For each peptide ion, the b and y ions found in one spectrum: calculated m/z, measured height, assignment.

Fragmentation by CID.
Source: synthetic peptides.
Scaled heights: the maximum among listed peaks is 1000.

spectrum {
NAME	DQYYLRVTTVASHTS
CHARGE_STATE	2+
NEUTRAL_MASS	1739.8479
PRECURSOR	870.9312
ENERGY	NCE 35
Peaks
344.156   97 "y3"
402.198   32 "y8++"
407.156   43 "b3"
431.188   75 "y4"
451.733   21 "y9++"
502.226   280 "y5"
520.264   32 "b8++"
529.783   11 "y10++"
570.219   65 "b4"
570.788   32 "b9++"
586.325   32 "y11++"
601.294   75 "y6"
620.322   54 "b10++"
655.841   21 "b11++"
667.857   129 "y12++"
683.304   86 "b5"
699.357   21 "b12++"
702.342   140 "y7"
749.388   118 "y13++"
767.886   269 "b13++"
803.389   75 "y8"
813.418   473 "y14++"
818.410   1000 "b14++"
839.405   183 "b6"
902.458   32 "y9"
938.473   97 "b7"
1039.521   118 "b8"
1058.559   54 "y10"
1140.568   97 "b9"
1171.643   43 "y11"
1239.637   645 "b10"
1310.674   409 "b11"
1334.706   21 "y12"
1397.706   387 "b12"
1497.770   21 "y13"
1534.765   11 "b13"
}

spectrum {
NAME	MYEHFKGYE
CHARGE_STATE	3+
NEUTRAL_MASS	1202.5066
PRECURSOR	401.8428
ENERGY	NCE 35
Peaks
148.060   40 "y1"
281.110   20 "b4++"
295.111   30 "b2"
311.124   20 "y2"
322.158   10 "y5++"
390.687   140 "y6++"
447.202   40 "b7++"
455.209   110 "y7++"
496.240   30 "y4"
528.734   90 "b8++"
536.740   1000 "y8++"
561.213   20 "b4"
643.309   40 "y5"
780.367   20 "y6"
}

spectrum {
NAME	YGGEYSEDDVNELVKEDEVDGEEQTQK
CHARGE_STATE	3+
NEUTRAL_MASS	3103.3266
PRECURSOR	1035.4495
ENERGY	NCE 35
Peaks
376.219   20 "y3"
407.156   50 "b4"
504.278   30 "y4"
517.243   10 "y9++"
570.219   60 "b5"
581.765   20 "y10++"
633.320   60 "y5"
639.278   10 "y11++"
657.251   20 "b6"
703.799   10 "y12++"
762.363   40 "y6"
767.847   490 "y13++"
786.294   50 "b7"
817.381   140 "y14++"
819.384   320 "y7"
849.878   20 "b15++"
873.923   170 "y15++"
901.321   80 "b8"
914.400   70 "b16++"
934.411   330 "y8"
938.445   80 "y16++"
971.913   220 "b17++"
995.466   300 "y17++"
1016.348   90 "b9"
1045.000   60 "y18++"
1085.969   60 "b19++"
1102.514   190 "y19++"
1115.416   50 "b10"
1143.482   240 "b20++"
1160.027   380 "y20++"
1162.522   150 "y10"
1171.993   40 "b21++"
1224.548   320 "y21++"
1229.459   20 "b11"
1236.514   50 "b22++"
1268.064   1000 "y22++"
1277.549   110 "y11"
1301.035   60 "b23++"
1349.596   760 "y23++"
1358.502   60 "b12"
1365.065   30 "b24++"
1406.592   110 "y12"
1414.117   60 "y24++"
1415.589   30 "b25++"
1442.628   90 "y25++"
1471.586   100 "b13"
1479.618   50 "b26++"
1534.687   40 "y13"
1570.654   100 "b14"
1633.755   10 "y14"
1698.749   10 "b15"
}

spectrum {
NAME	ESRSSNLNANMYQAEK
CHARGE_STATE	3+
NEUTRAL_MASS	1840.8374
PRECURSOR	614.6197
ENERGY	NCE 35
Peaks
276.155   40 "y2"
347.193   100 "y3"
385.181   20 "y6++"
387.691   60 "b7++"
442.203   70 "y7++"
444.712   90 "b8++"
460.215   10 "b4"
475.251   90 "y4"
477.721   90 "y8++"
480.231   260 "b9++"
534.743   110 "y9++"
537.252   120 "b10++"
547.247   30 "b5"
591.285   50 "y10++"
602.772   1000 "b11++"
638.314   430 "y5"
661.290   60 "b6"
684.304   40 "b12++"
691.822   10 "y12++"
735.338   10 "y13++"
748.333   90 "b13++"
769.355   210 "y6"
774.374   120 "b7"
783.852   50 "b14++"
813.389   20 "y14++"
848.373   260 "b15++"
883.398   320 "y7"
888.417   60 "b8"
954.435   160 "y8"
959.454   50 "b9"
1068.478   70 "y9"
1073.497   10 "b10"
}